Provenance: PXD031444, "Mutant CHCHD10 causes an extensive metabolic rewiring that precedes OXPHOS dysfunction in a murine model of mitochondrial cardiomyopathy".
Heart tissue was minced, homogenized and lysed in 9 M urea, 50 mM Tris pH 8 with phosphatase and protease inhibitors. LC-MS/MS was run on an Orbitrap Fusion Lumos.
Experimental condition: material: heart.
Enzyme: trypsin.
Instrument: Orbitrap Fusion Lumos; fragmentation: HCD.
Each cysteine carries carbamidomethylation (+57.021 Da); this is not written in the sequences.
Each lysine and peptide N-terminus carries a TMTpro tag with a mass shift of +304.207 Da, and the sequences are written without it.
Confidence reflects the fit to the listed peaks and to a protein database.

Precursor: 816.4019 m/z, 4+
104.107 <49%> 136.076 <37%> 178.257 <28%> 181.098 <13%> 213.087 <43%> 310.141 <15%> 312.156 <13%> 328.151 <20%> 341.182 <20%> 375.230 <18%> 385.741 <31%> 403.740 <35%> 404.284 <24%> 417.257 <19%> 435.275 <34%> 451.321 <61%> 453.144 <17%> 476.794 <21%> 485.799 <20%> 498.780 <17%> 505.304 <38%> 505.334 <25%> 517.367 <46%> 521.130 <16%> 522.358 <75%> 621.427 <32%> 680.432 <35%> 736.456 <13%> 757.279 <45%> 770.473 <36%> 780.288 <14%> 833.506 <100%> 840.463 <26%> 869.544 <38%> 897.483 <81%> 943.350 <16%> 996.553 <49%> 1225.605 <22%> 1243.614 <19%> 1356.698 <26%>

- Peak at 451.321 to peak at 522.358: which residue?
  Observed difference: 71.037. Matching residue: alanine (A). Residue mass: 71.037.

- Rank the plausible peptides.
  * VLYCGVCSLPTEYCEYMPDVAK, high

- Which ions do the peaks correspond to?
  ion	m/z
y1+	451.321
y2+	522.358
y3+	621.427
y4+	736.456
y5+	833.506
y5++	417.257
b1+	404.284
b2+	517.367
b3+	680.432
b4+	840.463
b5+	897.483
b6+	996.553
b8+	1243.614
b9+	1356.698
y2-NH3+	505.334
b8-H2O+	1225.605
internal PD	213.087
internal PTE-H2O	310.141
internal PDV	312.156
internal PTE	328.151
internal EYC	453.144
internal PTEYCE	780.288
immonium Y	136.076

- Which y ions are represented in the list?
  y1, y2, y3, y4 and y5.

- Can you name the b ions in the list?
  b1, b2, b3, b4, b5, b6, b8 and b9.

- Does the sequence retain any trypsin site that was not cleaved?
  Missed cleavages: none.

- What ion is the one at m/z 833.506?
  That peak, m/z 833.506, is y5+: the last 5 residues (PDVAK), charge 1+.